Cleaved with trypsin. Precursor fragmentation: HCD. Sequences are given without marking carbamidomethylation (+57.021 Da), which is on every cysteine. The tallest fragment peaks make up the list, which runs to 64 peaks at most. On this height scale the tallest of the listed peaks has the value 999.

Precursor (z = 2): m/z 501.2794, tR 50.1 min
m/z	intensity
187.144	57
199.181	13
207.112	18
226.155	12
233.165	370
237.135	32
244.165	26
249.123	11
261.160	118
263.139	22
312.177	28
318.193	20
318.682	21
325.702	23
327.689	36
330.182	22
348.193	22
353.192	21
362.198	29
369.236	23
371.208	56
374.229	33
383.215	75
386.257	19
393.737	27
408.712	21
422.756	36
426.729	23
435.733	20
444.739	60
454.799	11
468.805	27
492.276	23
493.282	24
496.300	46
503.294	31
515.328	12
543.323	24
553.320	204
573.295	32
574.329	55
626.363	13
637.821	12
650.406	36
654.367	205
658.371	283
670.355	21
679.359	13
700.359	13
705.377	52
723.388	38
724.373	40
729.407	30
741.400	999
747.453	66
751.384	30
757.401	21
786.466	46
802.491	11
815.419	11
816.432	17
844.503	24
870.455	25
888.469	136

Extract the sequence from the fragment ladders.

The precursor, m/z 501.2794 with charge state 2+, has neutral mass 1000.544 Da.

y series, read from the C-terminus, beginning at water plus a proton (19.018):
y2 312.177: +293.159 = a gap, perhaps H + R
y3 383.215: +71.038 = A
y4 496.300: +113.085 = L/I
y5 553.320: +57.020 = G
y6 654.367: +101.047 = T
y7 741.400: +87.033 = S
y8 888.469: +147.069 = F
From the last y ion to the whole peptide (MH+): 113.08 = L/I

b ions, from the N-terminus, starting at a proton (1.007):
b2 261.160: +260.153 = a gap, perhaps F + L/I
b3 348.193: +87.033 = S

Sequence with mass gaps: LFSTGLA[gap 293.159]. L = Leu or Ile.

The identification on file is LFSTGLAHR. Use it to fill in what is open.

293.159 = HR (calculated 293.160)
Its calculated mass is 1000.545 Da, and the precursor gives 1000.544.

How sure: 0.99
Marked peaks: y7 at 741.400, a2 at 233.165, y6 at 654.367, y5 at 553.320, y8 at 888.469, b2 at 261.160, y3 at 383.215, y8++ at 444.739, y7++ at 371.208, y4 at 496.300, y7-NH3 at 724.373, y7-H2O at 723.388, y6++ at 327.689, y7-H2O++ at 362.198, y2 at 312.177, y8-H2O at 870.455, precursor-H2O++ at 492.276, b3-H2O at 330.182, b3 at 348.193, y6-H2O++ at 318.682, y8-H2O++ at 435.733